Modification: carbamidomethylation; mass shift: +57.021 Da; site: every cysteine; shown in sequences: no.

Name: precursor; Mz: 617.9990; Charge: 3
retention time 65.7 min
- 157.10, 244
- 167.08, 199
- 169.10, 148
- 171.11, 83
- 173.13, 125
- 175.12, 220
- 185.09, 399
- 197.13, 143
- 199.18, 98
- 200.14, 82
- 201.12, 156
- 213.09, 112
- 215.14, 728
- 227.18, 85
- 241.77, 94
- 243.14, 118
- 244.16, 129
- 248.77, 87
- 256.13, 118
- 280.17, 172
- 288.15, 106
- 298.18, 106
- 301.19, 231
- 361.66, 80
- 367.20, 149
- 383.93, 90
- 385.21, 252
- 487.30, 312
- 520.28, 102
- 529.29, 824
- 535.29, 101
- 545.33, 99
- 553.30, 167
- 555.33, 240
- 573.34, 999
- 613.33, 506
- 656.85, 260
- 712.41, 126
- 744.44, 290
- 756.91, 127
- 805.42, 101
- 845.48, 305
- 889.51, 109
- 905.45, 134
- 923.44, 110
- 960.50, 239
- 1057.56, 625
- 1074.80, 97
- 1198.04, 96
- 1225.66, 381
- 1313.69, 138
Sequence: ELPSLSPAPDTGLSPSKR [99%]
Elemental formula: C80H134N22O28; Explained intensity: 67%; Taxon: Homo sapiens; Precursor neutral mass: 1850.975 Da; Order taken from the database: E1-L2, S4-L5, P7-A8, G12-S14, P15-K17
Assignments: 157.10 = internal PS-CO; 167.08 = internal PS-H2O; 169.10 = internal PA; 171.11 = internal GL; 173.13 = internal SL-CO; 175.12 = y(1); 185.09 = internal PS; 201.12 = internal SL; 213.09 = internal PD; 215.14 = a(2); 243.14 = b(2); 256.13 = internal SPA; 280.17 = internal LPS-H2O; 288.15 = internal SLS; 298.18 = internal LPS; 385.21 = internal PSLS; 487.30 = y(4); 520.28 = y(10)-H2O 2+; 529.29 = y(10) 2+; 553.30 = internal PSLSPA; 613.33 = y(12) 2+; 656.85 = y(13) 2+; 744.44 = y(7); 756.91 = y(15) 2+; 845.48 = y(8); 960.50 = y(9); 1057.56 = y(10); 1225.66 = y(12)

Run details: organism=Homo sapiens. Sample conditions: strain: OSU-CLL; material: cells; treatment: alkyne-tagged analog 19; time: 2 h; extract: click-chemistry biotin azide streptavidin pull-down, tryptic digest. Digestion of the proteins employed trypsin. Instrument: Orbitrap Fusion Lumos, HCD.